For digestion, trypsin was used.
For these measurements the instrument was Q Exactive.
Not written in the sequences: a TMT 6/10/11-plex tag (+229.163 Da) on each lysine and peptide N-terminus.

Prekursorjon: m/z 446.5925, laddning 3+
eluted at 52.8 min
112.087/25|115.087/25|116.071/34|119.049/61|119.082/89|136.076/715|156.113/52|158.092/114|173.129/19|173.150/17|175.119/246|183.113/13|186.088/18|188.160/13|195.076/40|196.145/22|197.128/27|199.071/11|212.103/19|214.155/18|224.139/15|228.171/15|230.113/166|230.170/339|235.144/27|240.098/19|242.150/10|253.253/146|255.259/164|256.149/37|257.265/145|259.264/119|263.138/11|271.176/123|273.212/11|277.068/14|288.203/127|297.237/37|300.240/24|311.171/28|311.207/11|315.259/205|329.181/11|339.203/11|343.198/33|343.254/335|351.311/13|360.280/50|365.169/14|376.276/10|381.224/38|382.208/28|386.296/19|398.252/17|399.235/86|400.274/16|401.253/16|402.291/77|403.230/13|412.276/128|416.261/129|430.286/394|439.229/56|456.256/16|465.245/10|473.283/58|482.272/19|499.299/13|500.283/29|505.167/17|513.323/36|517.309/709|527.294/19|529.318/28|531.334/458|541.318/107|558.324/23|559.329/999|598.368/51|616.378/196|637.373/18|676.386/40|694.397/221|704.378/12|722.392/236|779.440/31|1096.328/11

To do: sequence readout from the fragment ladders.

Precursor neutral mass is 1336.756 Da (m/z 446.5925, charge state 3+).

We read the y series from the C-terminus, starting from water plus a proton (19.018):
y1 175.119: +156.101 = R
y2 288.203: +113.084 = L/I
y3 416.261: +128.058 = Q
y4 517.309: +101.048 = T
y5 616.378: +99.069 = V
y6 779.440: +163.062 = Y
Difference between MH+ and the last y ion: 558.32 = residues left unassigned

b series (read from the N-terminus; start 1.007, a proton):
b1 343.254: +342.247 = L/I with the terminal +229.16
b2 430.286: +87.032 = S
b3 559.329: +129.043 = E
b4 722.392: +163.063 = Y

This spectrum was matched to ISEYVTQLR, which has a computed mass of 1336.755 Da. Note that the steps do not separate L from I.

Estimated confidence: 99%
Annotation:
| m/z | ion |
|---|---|
| 112.087 | R-NH3 immonium |
| 136.076 | Y immonium |
| 158.092 | y1-NH3 |
| 175.119 | y1 |
| 212.103 | int(TQ-H2O) |
| 214.155 | int(QL-CO) |
| 230.113 | int(TQ) |
| 230.170 | cleaved tag |
| 235.144 | int(YV-CO) |
| 242.150 | int(QL) |
| 263.138 | int(YV) |
| 271.176 | y2-NH3 |
| 288.203 | y2 |
| 311.171 | int(VTQ-H2O) |
| 315.259 | a1 |
| 329.181 | int(VTQ) |
| 343.198 | int(TQL) |
| 343.254 | b1 |
| 398.252 | y3-H2O |
| 399.235 | y3-NH3 |
| 402.291 | a2 |
| 412.276 | b2-H2O |
| 416.261 | y3 |
| 430.286 | b2 |
| 499.299 | y4-H2O |
| 500.283 | y4-NH3 |
| 517.309 | y4 |
| 531.334 | a3 |
| 541.318 | b3-H2O |
| 559.329 | b3 |
| 598.368 | y5-H2O |
| 616.378 | y5 |
| 694.397 | a4 |
| 704.378 | b4-H2O |
| 722.392 | b4 |
| 779.440 | y6 |